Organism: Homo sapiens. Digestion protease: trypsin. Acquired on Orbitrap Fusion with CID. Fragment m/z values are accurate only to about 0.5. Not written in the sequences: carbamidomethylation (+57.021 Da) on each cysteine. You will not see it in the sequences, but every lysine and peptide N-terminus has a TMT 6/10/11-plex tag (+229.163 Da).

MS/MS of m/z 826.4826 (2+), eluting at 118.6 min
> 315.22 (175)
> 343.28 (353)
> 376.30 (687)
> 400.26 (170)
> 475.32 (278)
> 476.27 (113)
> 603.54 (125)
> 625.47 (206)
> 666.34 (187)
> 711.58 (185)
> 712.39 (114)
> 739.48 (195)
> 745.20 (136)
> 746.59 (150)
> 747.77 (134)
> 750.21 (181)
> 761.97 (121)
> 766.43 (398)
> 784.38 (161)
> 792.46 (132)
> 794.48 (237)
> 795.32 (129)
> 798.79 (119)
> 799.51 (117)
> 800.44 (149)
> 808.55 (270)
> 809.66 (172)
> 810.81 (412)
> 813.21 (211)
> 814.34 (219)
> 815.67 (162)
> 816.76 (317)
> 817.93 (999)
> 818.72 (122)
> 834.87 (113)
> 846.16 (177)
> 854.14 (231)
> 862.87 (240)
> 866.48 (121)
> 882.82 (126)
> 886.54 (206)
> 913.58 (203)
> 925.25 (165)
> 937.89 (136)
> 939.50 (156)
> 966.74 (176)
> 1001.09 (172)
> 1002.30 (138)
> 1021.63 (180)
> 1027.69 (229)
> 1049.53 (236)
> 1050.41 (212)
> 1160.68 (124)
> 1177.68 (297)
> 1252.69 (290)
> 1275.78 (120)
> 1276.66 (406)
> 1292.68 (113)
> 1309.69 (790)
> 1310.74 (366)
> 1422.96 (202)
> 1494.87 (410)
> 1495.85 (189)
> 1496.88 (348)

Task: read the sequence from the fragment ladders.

The 2+ precursor at m/z 826.4826 corresponds to a neutral mass of 1650.951 Da.

Here is the y series, read from the C-terminus and starting from water plus a proton (19.018):
y1 376.30: +357.28 = K(+229.16)
y2 475.32: +99.02 = V
y3 603.54: +128.22 = Q
y4 766.43: +162.89 = Y
y5 913.58: +147.15 = F
y6 1027.69: +114.11 = N
y8 1252.69: +225.00 = maybe P + Q; order not shown
y9 1309.69: +57.00 = G
Last y ion to MH+: 342.27 = L/I with the terminal +229.16

b ions in order from the N-terminus, measured from a proton (1.007):
b1 343.28: +342.27 = L/I with the terminal +229.16
b2 400.26: +56.98 = G
b4 625.47: +225.21 = maybe P + Q; order not shown
b5 739.48: +114.01 = N
b6 886.54: +147.06 = F
b7 1049.53: +162.99 = Y
b8 1177.68: +128.15 = Q
b9 1276.66: +98.98 = V
End of the b ladder to MH+ - H2O: 357.29 = K(+229.16)

That gives LG[gap 225.21]NFYQVK; these steps do not settle the rest. Read L as L or I.

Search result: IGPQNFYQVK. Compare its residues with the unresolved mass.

Gap 225.21 -> PQ (225.111)
Total: 1650.950 Da calculated, 1650.951 Da from the precursor.

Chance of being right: 99%
Fragment matches: {"315.22": "a1", "343.28": "b1", "376.30": "y1", "400.26": "b2", "475.32": "y2", "476.27": "y2 iso1", "603.54": "y3", "625.47": "b4", "739.48": "b5", "766.43": "y4", "817.93": "parent-18^2", "886.54": "b6", "913.58": "y5", "1021.63": "a7", "1027.69": "y6", "1049.53": "b7", "1160.68": "b8-17", "1177.68": "b8", "1252.69": "y8", "1276.66": "b9", "1292.68": "y9-17", "1309.69": "y9", "1310.74": "y9 iso1"}